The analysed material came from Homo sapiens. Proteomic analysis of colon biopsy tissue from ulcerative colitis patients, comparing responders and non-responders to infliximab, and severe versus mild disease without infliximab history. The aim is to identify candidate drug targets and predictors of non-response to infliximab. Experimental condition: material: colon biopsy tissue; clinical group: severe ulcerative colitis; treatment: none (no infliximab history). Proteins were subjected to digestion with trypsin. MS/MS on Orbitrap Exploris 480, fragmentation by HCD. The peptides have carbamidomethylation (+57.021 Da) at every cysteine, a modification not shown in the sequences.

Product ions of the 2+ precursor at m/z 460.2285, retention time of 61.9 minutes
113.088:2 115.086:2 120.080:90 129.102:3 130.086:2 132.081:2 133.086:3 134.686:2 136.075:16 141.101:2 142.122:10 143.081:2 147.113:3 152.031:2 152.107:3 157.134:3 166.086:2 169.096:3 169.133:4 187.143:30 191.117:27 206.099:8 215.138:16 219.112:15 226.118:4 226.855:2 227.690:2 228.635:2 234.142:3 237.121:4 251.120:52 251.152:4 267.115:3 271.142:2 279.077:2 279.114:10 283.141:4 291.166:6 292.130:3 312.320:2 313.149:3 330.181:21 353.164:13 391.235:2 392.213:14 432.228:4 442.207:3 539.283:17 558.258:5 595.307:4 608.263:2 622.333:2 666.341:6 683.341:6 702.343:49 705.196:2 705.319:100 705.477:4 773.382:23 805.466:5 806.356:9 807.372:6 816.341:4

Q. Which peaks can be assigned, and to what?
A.
- y1, 147.11
- y2, 234.14
- y5, 608.26
- y6, 705.32
- y6++, 353.16
- y7, 806.36
- b2, 215.14
- b5, 558.26
- y1-H2O, 129.10
- y1-NH3, 130.09
- a2, 187.14

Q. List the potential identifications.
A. LTPDMQSK (99%)

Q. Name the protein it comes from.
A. VIP36-like protein (LMAN2L, Q9H0V9), residues 87 to 94.

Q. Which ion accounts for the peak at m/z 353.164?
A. m/z 353.164, ion y6++, the last 6 residues (PDMQSK), charge 2+.

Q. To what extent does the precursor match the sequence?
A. Compared with the calculated m/z (460.2313), the error amounts to -6.1 ppm.

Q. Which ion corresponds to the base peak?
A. m/z 705.319, ion y6, the last 6 residues (PDMQSK), charge 1+.